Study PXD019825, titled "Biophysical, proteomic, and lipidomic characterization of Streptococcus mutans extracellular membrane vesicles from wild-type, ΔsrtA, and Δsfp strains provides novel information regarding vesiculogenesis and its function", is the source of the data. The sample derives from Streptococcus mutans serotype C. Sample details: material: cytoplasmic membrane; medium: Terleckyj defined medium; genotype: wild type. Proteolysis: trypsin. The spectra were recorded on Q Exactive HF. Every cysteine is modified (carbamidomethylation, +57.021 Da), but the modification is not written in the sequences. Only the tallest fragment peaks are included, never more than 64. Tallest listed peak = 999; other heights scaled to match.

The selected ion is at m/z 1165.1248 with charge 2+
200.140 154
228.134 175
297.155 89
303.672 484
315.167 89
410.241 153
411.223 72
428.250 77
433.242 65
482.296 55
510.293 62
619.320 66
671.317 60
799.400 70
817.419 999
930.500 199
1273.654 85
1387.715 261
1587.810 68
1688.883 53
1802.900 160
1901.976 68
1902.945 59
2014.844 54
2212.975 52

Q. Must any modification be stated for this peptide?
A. No.

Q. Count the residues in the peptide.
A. Its length is 21 residues.

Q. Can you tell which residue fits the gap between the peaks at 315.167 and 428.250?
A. Measured gap 113.083 versus residue mass 113.084: a match to leucine or isoleucine (L/I).

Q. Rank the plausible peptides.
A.
#1 QVSLVNTTVNTELLPTWTNAK (almost certain, 99%)

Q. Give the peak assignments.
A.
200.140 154 a2
228.134 175 b2
297.155 89 b3-H2O
303.672 484 ?
315.167 89 b3
410.241 153 b4-H2O
411.223 72 b4-NH3
428.250 77 b4
433.242 65 y4
482.296 55 ?
510.293 62 b5-NH3
619.320 66 y5
671.317 60 PTWTNA internal
799.400 70 y7-H2O
817.419 999 y7
930.500 199 y8
1273.654 85 ?
1387.715 261 y12
1587.810 68 y14
1688.883 53 y15
1802.900 160 y16
1901.976 68 y17
1902.945 59 ?
2014.844 54 ?
2212.975 52 ?

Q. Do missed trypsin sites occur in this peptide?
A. None present.

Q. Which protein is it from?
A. Glucosyltransferase (rgpE, Q840X0), residues 331 to 351 (other genes whose proteins hold it: 2).